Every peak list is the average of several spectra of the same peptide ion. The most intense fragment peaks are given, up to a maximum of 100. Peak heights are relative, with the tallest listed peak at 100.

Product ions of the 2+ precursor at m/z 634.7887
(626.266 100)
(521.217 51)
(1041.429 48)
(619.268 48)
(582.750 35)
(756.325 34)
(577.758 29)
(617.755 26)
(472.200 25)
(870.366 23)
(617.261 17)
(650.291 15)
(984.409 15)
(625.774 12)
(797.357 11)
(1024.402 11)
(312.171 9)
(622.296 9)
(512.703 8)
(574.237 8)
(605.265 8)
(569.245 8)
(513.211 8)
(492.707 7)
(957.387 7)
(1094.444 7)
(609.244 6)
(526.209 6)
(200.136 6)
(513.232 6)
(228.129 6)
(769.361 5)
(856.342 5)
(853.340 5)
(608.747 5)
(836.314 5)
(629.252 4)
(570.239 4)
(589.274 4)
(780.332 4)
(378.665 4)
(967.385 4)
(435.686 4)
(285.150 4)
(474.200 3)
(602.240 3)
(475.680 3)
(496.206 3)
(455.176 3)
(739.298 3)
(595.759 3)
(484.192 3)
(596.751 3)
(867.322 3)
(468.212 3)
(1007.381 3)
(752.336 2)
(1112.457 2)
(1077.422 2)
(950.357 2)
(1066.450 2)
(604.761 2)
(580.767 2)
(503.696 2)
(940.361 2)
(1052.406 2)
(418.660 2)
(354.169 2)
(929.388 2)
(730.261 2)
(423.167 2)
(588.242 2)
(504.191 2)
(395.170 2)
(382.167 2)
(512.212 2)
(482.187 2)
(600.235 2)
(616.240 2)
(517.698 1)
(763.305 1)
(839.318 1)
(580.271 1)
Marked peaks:
y2 +HR 312.171
y3 +C[Carbamidomethyl] 472.200
y4 +F 619.268
y5 +H 756.325
y5++ 378.665
y6 +N 870.366
y6++ 435.686
y7 +N 984.409
y7++ 492.707
y8 +G 1041.429
y8++ 521.217
y9++ +L 577.758
b2 +NL 228.129
b3 +G 285.150
b5 +NN 513.232
b6 +H 650.291
b7 +F 797.357
b8 +C[Carbamidomethyl] 957.387
b9 +H 1094.444
y3-NH3 455.176
y4-NH3 602.240
y5-NH3 739.298
y6-NH3 853.340
y7-NH3 967.385
y7-NH3++ 484.192
y8-NH3 1024.402
y8-NH3++ 512.703
y9-NH3++ 569.245
b4-NH3 382.167
b5-NH3 496.206
b7-NH3 780.332
b8-NH3 940.361
b9-NH3 1077.422
a2 200.136
a6 622.296
a7 769.361
a8 929.388
a9 1066.450
precursor-H2O++ 625.774
precursor-NH3++ 626.266
int GNNH 423.167
int NNHF 513.211
Best candidate: NLGNNHFC[Carbamidomethyl]HR [near certain]
PTMs: carbamidomethylation on C8 | Chemical formula: C52H77N21O15S | Stretches of unproven order: none

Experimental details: The specimen is from Zea mays. The method of fragmentation was CID.